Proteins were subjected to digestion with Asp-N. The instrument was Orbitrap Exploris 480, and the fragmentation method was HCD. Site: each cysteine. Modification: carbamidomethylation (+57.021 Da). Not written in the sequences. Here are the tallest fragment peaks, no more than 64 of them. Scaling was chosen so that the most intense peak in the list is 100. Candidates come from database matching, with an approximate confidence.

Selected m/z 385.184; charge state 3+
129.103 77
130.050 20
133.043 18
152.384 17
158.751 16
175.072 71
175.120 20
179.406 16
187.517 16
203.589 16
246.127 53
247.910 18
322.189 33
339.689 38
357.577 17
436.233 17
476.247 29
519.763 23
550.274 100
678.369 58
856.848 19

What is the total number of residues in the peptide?
9 residues.

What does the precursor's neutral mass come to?
Result 1152.530 Da; calc: (m/z − 1.00728) × 3.

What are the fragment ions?
175.120 y1 +R; 322.189 y2 +F; 436.233 y3 +N; 550.274 y4 +N; 678.369 y5 +K; 339.689 y5^2; 476.247 y7^2 +CL; 519.763 y8^2 +S; 175.072 a2; 133.043 Imm-C(cam)

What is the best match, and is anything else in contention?
1. DSCLKNNFR - near certain

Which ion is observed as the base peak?
Ion: y4. m/z: 550.274. Corresponds to the last 4 residues (NNFR), charge 1+.